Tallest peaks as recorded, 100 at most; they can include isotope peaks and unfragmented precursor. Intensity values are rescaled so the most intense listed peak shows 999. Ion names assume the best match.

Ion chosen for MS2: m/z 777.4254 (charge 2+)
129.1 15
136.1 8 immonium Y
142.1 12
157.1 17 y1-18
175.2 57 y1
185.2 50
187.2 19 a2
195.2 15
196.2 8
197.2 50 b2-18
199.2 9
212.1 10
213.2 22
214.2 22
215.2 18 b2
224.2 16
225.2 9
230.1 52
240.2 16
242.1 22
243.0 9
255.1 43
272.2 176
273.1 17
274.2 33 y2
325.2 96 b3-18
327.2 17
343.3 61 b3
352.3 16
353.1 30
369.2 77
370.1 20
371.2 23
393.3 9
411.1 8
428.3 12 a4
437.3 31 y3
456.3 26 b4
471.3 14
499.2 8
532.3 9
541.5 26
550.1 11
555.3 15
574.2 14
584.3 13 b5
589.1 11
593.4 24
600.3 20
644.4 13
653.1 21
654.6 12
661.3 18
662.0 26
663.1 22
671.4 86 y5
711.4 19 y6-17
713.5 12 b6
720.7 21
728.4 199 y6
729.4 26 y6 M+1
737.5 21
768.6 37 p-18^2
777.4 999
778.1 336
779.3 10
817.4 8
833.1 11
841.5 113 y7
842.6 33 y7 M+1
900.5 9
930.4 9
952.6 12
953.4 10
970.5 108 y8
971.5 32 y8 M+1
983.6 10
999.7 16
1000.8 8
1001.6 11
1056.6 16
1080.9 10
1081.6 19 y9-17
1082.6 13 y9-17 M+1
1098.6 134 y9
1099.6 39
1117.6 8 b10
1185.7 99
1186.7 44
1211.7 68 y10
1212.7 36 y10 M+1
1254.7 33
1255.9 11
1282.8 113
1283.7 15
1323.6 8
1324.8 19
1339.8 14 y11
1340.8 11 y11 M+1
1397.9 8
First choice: LTQLQEIGPHYVR - 0.99
Modified residues: none
Formula: C70H112N20O20
Theoretical neutral mass: 1552.8362 Da
Bond coverage: 10 of 12
From protein: Cyclopropane-fatty-acyl-phospholipid synthase 1 (MSMEG_1350, A0QS49)
Protein positions: 221-233
Protein's organism: Mycolicibacterium smegmatis
Measured neutral mass: 1552.836 Da

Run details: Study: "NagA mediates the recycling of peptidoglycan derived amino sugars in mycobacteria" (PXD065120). Sampled organism(s): Mycolicibacterium smegmatis. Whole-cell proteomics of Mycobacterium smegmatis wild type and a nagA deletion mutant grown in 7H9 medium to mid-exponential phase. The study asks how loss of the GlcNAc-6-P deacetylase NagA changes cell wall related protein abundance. Conditions of this sample: material: whole cells; medium: Middlebrook 7H9; time: mid-exponential phase (OD600 0.8); genotype: nagA deletion mutant. The sample was digested using trypsin. The mass spectrometer was Orbitrap Fusion. Fragments were measured at unit resolution, so match them within 0.5 m/z.